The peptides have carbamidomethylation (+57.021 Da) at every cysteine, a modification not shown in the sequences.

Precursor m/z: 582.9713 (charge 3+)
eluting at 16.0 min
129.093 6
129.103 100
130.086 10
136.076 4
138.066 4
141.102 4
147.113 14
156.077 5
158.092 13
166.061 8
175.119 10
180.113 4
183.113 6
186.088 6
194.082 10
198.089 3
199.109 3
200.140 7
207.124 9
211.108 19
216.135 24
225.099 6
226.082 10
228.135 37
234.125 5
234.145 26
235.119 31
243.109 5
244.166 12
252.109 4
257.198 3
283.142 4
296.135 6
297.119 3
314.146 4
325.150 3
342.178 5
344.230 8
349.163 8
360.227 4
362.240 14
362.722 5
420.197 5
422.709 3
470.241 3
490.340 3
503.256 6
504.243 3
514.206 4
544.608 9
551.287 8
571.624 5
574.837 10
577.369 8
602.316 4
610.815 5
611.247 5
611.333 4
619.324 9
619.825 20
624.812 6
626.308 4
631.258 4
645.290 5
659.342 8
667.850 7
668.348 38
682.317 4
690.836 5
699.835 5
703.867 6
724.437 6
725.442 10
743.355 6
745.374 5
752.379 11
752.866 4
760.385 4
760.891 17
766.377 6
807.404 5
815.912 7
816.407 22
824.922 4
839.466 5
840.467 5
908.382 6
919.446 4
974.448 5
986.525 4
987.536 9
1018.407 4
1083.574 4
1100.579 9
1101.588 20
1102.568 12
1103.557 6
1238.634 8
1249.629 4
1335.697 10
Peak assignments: 129.103 (y1-H2O); 130.086 (y1-NH3); 147.113 (y1); 200.140 (a2); 211.108 (b2-NH3); 216.135 (y2-H2O); 228.135 (b2); 234.145 (y2); 283.142 (int(NAP)); 314.146 (int(QNA)); 325.150 (b3-NH3); 342.178 (b3); 344.230 (y3-H2O); 349.163 (int(PHN)); 362.240 (y3); 362.722 (y6++); 420.197 (int(NAPH)); 490.340 (y4); 514.206 (int(HNFD)); 577.369 (y5); 610.815 (y10-NH3++); 619.324 (y10++); 659.342 (y11-NH3++); 667.850 (y11++); 724.437 (y6); 743.355 (b7-H2O); 760.385 (y13++); 815.912 (y14-NH3++); 839.466 (y7); 840.467 (y7 M+1); 986.525 (y8); 1100.579 (y9)
Peptide call: VQNAPHNFDFSKKSK (firm)
Mods: none
Formula: C78H119N23O23
Calculated monoisotopic mass: 1745.8849 Da
Precursor mass error: +4.1 ppm
Protein match: Vitellogenin A (VgA, A0A1L5LBJ0)
Position in protein: 1316-1330
Order taken from the database: V1-Q2

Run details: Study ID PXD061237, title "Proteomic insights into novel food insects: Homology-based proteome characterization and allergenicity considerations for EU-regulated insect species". Sample conditions: material: dried whole insect powder. Proteins were proteolysed with trypsin. Spectra from Q Exactive HF.